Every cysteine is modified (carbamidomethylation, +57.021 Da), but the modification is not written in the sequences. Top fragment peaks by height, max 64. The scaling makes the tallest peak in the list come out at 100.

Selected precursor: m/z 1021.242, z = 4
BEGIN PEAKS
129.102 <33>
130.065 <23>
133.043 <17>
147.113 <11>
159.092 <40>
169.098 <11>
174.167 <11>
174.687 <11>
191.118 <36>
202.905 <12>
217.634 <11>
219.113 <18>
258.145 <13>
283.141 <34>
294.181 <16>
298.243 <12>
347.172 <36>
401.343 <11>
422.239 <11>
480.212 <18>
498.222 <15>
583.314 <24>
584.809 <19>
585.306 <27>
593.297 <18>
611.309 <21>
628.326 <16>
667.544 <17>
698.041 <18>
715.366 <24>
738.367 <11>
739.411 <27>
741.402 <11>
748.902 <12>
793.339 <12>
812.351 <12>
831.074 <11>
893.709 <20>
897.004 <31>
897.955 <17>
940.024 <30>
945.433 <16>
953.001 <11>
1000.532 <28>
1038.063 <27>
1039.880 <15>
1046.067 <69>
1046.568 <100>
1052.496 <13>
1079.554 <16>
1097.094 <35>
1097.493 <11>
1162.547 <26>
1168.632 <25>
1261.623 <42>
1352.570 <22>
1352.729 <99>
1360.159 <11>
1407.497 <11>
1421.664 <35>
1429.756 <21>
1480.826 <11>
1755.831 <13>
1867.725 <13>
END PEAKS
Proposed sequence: AFQYVETHGEVCPANWTPDSPTIKPSPAASKEYFQK via the M+1 peak
Confidence in the match: 55%
Fragment matches: 129.102: y1-18, 133.043: Imm-C(cam), 147.113: y1, 159.092: Imm-W, 191.118: a2, 219.113: b2, 258.145: y2-17, 347.172: b3, 422.239: y3, 480.212: b8-17^2, 584.809: y10^2, 585.306: y4, 628.326: y11^2, 945.433: b16^2

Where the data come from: The sample analysed here came from Homo sapiens. Sample details: clinical group: histologically normal; time: fetal; material: gut; extract: basic reversed-phase peptide fractionation; method: basic reversed-phase fractionation, LTQ Orbitrap Elite; fraction: 22. The protease here was trypsin. Peptide fragmentation: HCD.